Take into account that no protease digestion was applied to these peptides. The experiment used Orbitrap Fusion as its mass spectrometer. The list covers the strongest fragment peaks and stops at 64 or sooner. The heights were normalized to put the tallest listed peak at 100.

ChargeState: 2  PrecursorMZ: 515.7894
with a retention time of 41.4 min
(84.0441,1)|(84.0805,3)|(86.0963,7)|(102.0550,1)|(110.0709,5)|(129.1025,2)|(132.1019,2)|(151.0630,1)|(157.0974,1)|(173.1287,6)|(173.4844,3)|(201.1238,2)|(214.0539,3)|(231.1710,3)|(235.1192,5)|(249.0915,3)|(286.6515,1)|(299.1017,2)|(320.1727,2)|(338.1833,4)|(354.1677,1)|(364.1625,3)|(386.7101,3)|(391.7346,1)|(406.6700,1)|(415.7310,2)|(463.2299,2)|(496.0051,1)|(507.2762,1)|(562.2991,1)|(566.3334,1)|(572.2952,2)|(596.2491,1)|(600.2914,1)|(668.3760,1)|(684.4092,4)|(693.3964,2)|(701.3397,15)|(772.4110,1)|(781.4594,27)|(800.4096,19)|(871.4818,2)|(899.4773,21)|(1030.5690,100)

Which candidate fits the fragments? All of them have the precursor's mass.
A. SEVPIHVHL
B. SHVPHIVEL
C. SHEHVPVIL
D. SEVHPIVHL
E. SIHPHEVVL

E
Tally of matched b and y ions: 2 for A, 2 for B, 2 for C, 2 for D and 11 for E.

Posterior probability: 99%
Marked peaks: y1 at 132.1019, y2 at 231.1710, y6 at 693.3964, y7++ at 415.7310, b2 at 201.1238, b3 at 338.1833, b5 at 572.2952, b5++ at 286.6515, b6 at 701.3397, b7 at 800.4096, b8 at 899.4773, b3-H2O at 320.1727, a2 at 173.1287, a7 at 772.4110, a8 at 871.4818, p-NH3++ at 507.2762, p at 1030.5690, int PHE at 364.1625, int PHEV at 463.2299, int PHEVV at 562.2991, E-H2O immonium at 84.0441, L/I immonium at 86.0963, E immonium at 102.0550, H immonium at 110.0709